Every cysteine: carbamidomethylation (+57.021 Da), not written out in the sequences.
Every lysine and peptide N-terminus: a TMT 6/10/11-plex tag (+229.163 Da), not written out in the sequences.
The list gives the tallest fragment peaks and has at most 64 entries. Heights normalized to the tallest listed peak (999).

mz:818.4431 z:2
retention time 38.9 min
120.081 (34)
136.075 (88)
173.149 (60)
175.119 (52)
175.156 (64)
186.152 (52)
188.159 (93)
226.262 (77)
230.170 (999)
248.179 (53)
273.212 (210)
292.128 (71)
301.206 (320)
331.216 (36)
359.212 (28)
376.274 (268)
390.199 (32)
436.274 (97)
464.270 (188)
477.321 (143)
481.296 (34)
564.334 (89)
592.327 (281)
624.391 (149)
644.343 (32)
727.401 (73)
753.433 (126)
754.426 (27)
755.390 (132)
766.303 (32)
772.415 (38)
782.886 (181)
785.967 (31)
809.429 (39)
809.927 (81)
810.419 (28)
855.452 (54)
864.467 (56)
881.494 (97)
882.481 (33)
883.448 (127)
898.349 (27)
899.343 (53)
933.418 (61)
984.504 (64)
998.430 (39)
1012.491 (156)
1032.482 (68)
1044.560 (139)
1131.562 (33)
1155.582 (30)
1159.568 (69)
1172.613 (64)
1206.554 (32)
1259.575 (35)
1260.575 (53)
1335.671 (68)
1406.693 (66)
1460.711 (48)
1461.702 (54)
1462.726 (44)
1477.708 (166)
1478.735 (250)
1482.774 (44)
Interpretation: AYQYQEFTK
Confidence: almost certain, 99%
Calculated monoisotopic mass: 1634.8710 Da
Precursor error: +0.4 ppm
Backbone bonds with an ion: 8 of 8
Protein match: G patch domain-containing protein 2 (GPATCH2, Q9NW75)
Protein's organism: Homo sapiens
Fragment ions: immonium F at 120.081 | immonium Y at 136.075 | whole tag at 230.170 | a1 at 273.212 | YQ internal at 292.128 | b1 at 301.206 | y1 at 376.274 | a2 at 436.274 | b2 at 464.270 | y2 at 477.321 | a3 at 564.334 | b3 at 592.327 | y3 at 624.391 | a4 at 727.401 | y4 at 753.433 | b4 at 755.390 | p-H2O 2+ at 809.429 | p-NH3 2+ at 809.927 | a5 at 855.452 | y5-NH3 at 864.467 | y5 at 881.494 | b5 at 883.448 | b6 at 1012.491 | y6 at 1044.560 | a7 at 1131.562 | y7-NH3 at 1155.582 | b7 at 1159.568 | y7 at 1172.613 | y8 at 1335.671

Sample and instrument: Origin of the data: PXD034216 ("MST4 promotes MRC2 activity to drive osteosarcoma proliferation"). The sample was sourced from Homo sapiens. Conditions of this sample: strain: SaOS-2; material: osteosarcoma cells; tmt mix: MST4 overexpression and empty vector control, three replicates each. Proteolytic enzyme: trypsin. Setup: Orbitrap Fusion, HCD.